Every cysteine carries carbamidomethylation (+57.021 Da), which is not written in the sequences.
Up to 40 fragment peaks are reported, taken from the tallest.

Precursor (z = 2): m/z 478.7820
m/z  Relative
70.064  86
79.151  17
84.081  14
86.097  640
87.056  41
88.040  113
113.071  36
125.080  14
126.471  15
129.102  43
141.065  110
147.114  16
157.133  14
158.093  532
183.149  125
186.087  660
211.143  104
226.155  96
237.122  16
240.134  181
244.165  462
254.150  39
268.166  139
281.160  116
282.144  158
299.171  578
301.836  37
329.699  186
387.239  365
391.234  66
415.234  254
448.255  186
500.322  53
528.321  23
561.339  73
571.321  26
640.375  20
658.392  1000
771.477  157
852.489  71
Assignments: 147.114 -> y1 +K, 244.165 -> y2 +P, 391.234 -> y3 +F, 448.255 -> y4 +G, 561.339 -> y5 +I, 658.392 -> y6 +P, 329.699 -> y6++, 771.477 -> y7 +L, 186.087 -> b2 +NA, 299.171 -> b3 +L, 129.102 -> y1-H2O, 226.155 -> y2-H2O, 281.160 -> b3-H2O, 282.144 -> b3-NH3, 87.056 -> a1, 158.093 -> a2, 183.149 -> int. LP-CO, 211.143 -> int. LP, 268.166 -> int. PIG, 415.234 -> int. PIGF, 70.064 -> imm P, 84.081 -> imm K-NH3, 86.097 -> imm L/I
What it could be:
* NALPIGFPK (99%)
Modifications: none
Elemental formula: C46H73N11O11
Precursor mass error: +0.4 ppm
Backbone bonds with an ion: 7 of 8
Protein: Uncharacterized protein (SMACR_01553, A0A8S9A366)
Residues: 120-128
Taxon: Sordaria macrospora
Measured neutral mass: 955.549 Da

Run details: The sample comes from Sordaria macrospora. Enzyme used for proteolysis: trypsin.